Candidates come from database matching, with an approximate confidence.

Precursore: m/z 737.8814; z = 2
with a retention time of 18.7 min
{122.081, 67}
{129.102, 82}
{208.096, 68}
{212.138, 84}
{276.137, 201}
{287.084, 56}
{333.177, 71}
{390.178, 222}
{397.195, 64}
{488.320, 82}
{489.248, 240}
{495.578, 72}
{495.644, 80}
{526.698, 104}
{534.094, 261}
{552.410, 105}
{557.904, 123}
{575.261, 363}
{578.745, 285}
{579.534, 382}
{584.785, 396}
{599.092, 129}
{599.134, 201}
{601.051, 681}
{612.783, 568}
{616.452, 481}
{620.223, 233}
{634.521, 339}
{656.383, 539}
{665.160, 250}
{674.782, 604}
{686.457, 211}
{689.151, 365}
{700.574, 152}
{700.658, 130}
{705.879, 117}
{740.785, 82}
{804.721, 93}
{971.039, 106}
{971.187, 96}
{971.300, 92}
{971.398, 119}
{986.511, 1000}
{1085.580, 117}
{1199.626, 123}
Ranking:
1. M(+15.99)KNVPEEAVNLSK, probability 0.90
Monoisotopic mass: 1473.7497 Da
Error: -1.0 ppm
Matched intensity: 21%
Backbone bonds with an ion: 3 of 12
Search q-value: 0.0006
Protein's organism: Spironucleus salmonicida
Fragment annotation:
ion	m/z
y1-H2O	129.102
b2-CH4SO	212.138
b2	276.137
b3	390.178
b4	489.248
parent-CH4SO++	705.879
y9	986.511
y10	1085.580
y11	1199.626

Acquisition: Taxon: Spironucleus salmonicida. Native anti-HA co-immunoprecipitation from wild-type and HA-CHC transgenic S. salmonicida trophozoites without cross-linking; SDS-PAGE, Instant blue staining, in-gel trypsin digestion; label-free LC-MS/MS on Orbitrap Fusion Lumos; Scaffold spectral-count filtering. Recorded for this sample: extract: native anti-HA co-immunoprecipitation eluate. Cleavage enzyme: trypsin. Instrument: Orbitrap Fusion Lumos.